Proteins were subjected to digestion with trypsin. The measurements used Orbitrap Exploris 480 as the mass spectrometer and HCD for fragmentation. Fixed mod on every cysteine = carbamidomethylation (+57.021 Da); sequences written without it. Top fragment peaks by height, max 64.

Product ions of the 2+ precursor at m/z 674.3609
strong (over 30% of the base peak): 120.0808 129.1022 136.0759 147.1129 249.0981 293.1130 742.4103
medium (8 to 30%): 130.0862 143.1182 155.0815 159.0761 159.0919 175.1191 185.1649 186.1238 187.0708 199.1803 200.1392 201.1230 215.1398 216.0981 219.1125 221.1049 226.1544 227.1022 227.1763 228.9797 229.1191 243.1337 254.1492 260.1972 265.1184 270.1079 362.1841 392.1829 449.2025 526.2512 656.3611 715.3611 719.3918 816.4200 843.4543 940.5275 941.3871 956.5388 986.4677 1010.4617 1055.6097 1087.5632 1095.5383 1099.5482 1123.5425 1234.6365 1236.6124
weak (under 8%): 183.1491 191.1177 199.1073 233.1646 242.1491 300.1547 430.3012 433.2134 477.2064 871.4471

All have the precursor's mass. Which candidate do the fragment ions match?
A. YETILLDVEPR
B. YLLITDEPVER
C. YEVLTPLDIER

Chosen: C (YEVLTPLDIER).

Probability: 0.99
Peaks accounted for: 175.1191: y1; 742.4103: y6; 843.4543: y7; 956.5388: y8; 1055.6097: y9; 293.1130: b2; 392.1829: b3; 265.1184: a2; 136.0759: immonium Y